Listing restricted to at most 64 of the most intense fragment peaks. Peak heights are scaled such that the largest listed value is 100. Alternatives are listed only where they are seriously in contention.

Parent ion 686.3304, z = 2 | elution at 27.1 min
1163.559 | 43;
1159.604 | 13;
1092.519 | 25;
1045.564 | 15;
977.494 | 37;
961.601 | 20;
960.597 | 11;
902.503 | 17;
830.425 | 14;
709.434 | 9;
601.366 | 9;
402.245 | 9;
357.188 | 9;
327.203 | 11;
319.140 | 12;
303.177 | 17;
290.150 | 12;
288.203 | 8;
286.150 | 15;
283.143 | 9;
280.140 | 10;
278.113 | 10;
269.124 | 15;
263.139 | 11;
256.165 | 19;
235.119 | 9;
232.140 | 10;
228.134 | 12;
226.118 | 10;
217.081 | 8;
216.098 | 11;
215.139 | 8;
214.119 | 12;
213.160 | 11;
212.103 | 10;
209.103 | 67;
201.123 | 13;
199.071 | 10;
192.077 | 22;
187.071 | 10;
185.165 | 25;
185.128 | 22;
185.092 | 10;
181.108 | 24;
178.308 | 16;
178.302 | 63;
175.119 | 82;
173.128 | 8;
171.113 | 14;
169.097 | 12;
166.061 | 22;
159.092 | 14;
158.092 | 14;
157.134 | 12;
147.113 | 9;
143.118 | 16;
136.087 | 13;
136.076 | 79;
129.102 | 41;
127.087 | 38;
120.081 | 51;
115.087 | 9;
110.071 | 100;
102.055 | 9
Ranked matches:
  AHADFWNQLNR	very strong, 99%
Modified residues: none
Precursor error: -1.3 ppm
Explained intensity: 37%
Cleavages seen: 6 of 10
Source protein: Uncharacterized protein (O3P69_013675, A0AAW0SPC9)
Protein positions: 185-195
Taxon: Scylla paramamosain
Residues whose order the peaks leave open: A1-H2, W6-Q8, L9-N10
Peak annotations:
| m/z | ion |
|---|---|
| 175.119 | y1 |
| 402.245 | y3 |
| 830.425 | y6 |
| 977.494 | y7 |
| 1092.519 | y8 |
| 1163.559 | y9 |
| 209.103 | b2 |
| 280.140 | b3 |
| 158.092 | y1-NH3 |
| 181.108 | a2 |
| 110.071 | Imm-H |
| 120.081 | Imm-F |
| 159.092 | Imm-W |

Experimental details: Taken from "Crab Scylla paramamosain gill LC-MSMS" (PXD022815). The sample was obtained from Scylla paramamosain. Protein cleavage by trypsin. Spectra were recorded on Orbitrap Fusion Lumos using HCD fragmentation.